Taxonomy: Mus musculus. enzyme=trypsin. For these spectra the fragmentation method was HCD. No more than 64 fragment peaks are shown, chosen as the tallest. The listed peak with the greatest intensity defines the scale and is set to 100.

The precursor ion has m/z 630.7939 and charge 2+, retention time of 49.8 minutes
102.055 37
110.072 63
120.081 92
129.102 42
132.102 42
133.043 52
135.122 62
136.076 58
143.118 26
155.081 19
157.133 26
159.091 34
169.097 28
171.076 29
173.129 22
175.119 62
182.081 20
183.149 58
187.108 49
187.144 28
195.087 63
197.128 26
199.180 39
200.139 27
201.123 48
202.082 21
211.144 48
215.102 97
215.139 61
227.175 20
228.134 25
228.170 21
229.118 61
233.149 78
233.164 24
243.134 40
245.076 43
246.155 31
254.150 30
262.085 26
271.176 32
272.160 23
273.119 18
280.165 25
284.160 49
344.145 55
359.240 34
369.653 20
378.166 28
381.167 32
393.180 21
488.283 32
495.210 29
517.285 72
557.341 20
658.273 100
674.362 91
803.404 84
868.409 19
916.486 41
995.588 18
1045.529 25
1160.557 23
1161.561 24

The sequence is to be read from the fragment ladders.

Taking the precursor at m/z 630.7939 with its charge of 2+, we get a neutral mass of 1259.573 Da.

From a start of water plus a proton (19.018), the y ions read from the C-terminal end:
y1 132.102: +113.084 = L/I
y2 233.149: +101.047 = T
y3 393.180: +160.031 = C(+57.02)
Spacing between the final y ion and MH+: 867.40 = a stretch that the mass alone does not identify

b series (read from the N-terminus; start 1.007, a proton):
b2 195.087: +194.080 = a gap that may be G + H (this step gives no order)
b3 381.167: +186.080 = W
b4 495.210: +114.043 = N
b5 658.273: +163.063 = Y
b7 868.409: +210.136 = a gap that may be L/I + P (this step gives no order)
MH+ minus water minus the last b ion: 374.16 = a stretch that the mass alone does not identify

What the steps support is <gap 194.080>WNY<gap 210.136>C(cam)TL; they leave the rest open. Each L may be isoleucine.

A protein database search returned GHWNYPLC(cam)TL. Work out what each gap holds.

GH weighs 194.080, for the gap of 194.080.
PL weighs 210.137, for the gap of 210.136.
Whole peptide: calculated 1259.576 Da, measured 1259.573.

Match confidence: confident
Explained peaks:
110.072  imm. H
132.102  y1
133.043  imm. C(cam)
136.076  imm. Y
159.091  imm. W
195.087  b2
215.139  y2-H2O
233.149  y2
369.653  b6-NH3 2+
378.166  b6 2+
381.167  b3
393.180  y3
495.210  b4
658.273  b5
868.409  b7